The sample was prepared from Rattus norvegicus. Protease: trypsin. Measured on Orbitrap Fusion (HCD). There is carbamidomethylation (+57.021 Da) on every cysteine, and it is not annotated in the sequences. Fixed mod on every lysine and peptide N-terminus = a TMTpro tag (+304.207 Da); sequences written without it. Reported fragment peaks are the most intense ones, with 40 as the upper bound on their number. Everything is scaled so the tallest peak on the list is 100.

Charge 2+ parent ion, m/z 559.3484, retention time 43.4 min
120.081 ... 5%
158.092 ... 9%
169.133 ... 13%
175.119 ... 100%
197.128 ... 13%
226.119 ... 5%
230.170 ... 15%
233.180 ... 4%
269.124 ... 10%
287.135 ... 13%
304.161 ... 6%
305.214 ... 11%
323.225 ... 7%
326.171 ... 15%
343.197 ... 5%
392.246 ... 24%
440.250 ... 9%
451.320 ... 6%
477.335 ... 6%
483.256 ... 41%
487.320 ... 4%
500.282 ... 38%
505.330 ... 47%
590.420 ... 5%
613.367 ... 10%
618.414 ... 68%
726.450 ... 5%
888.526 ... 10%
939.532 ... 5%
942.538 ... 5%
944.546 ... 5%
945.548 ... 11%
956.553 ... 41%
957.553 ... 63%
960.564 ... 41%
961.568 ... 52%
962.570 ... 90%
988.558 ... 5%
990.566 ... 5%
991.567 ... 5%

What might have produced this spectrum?
- SIIPVER - fairly confident
- SLIPVER - doubtful

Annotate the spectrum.
175.119 y1 | 618.414 b3 | 505.330 b2 | 483.256 y4-NH3 | 500.282 y4 | 392.246 b1 | 326.171 int PVE | 169.133 int PV-CO | 287.135 y2-NH3 | 197.128 int PV | 305.214 whole tag | 613.367 y5 | 158.092 y1-NH3 | 477.335 a2 | 304.161 y2 | 590.420 a3 | 726.450 y6 | 487.320 b2-H2O

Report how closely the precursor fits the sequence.
Theoretical m/z = 559.3487, thus error = -0.4 ppm.